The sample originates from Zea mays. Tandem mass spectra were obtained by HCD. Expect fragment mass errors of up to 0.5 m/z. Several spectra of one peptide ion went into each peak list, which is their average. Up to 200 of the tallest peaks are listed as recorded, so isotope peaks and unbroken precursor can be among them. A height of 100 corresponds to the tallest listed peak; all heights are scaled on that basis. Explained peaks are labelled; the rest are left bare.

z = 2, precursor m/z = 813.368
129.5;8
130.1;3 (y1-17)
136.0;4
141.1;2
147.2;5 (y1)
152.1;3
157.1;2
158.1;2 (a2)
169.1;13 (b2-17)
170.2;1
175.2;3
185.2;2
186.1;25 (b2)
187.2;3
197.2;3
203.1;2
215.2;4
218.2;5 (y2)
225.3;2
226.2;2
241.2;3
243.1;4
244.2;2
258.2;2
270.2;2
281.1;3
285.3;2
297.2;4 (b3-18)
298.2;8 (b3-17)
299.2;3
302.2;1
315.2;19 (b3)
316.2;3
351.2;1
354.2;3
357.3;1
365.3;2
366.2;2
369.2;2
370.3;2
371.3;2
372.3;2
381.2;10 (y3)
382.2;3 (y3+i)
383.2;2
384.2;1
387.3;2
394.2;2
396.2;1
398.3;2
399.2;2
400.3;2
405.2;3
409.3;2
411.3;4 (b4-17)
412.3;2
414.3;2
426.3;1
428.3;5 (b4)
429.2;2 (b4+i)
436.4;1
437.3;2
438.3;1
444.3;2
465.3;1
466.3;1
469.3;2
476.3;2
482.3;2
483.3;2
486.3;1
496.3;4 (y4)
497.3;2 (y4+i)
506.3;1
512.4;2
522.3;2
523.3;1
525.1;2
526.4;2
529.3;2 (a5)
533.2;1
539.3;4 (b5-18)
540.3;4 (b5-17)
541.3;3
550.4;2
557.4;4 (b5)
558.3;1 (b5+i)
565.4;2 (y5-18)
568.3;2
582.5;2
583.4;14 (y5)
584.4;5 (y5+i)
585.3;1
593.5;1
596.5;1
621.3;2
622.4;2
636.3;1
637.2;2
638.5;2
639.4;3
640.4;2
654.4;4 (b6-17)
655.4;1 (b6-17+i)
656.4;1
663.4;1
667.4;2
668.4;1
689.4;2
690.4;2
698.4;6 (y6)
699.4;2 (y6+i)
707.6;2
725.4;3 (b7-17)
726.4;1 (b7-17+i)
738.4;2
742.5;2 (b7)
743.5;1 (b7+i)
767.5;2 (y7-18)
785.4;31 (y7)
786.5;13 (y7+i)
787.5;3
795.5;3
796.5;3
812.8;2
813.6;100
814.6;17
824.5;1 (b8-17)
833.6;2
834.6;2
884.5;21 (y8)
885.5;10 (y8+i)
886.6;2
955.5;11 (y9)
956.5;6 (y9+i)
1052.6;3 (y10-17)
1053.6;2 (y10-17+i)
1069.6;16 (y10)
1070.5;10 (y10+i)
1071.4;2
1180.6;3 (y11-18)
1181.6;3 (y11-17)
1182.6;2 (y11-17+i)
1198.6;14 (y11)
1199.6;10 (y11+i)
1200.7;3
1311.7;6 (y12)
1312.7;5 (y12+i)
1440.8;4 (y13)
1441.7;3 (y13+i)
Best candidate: GQELENAVSDSDYAK
Estimated probability: 99%
Alternative assignments: none found
Monoisotopic mass: 1624.7217 Da
Matched intensity: 52%
Bond coverage: 13 of 14